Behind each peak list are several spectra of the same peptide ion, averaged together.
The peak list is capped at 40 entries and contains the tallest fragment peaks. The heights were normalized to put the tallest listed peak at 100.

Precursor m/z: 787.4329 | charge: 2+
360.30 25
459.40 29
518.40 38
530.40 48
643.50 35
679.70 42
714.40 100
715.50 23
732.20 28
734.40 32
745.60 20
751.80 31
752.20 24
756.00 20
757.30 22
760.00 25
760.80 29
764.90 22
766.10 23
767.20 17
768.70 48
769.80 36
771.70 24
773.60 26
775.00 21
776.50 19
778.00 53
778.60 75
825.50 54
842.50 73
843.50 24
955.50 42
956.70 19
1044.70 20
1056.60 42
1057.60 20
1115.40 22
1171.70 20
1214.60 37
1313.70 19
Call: Q[-17.0265]KYDTIQALAVVNK
Confidence in the match: confident, 99%
Bond coverage: 10 of 13
Order not shown by the fragments: Q1-Y3, N13-K14
Fragment ions: 360.30 (y3); 459.40 (y4); 530.40 (y5); 643.50 (y6); 714.40 (y7); 842.50 (y8); 955.50 (y9); 1056.60 (y10); 1171.70 (y11); 518.40 (b4); 1044.70 (b9); 1115.40 (b10); 1214.60 (b11); 1313.70 (b12); 732.20 (b6 or y13++); 778.60 (prec-H2O++); 715.50 (y7 iso1); 843.50 (y8 iso1); 1057.60 (y10 iso1)

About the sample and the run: Taxon: Schizosaccharomyces pombe. MS/MS fragmentation: CID. Fragment masses are of low resolution, good to about 0.5 m/z.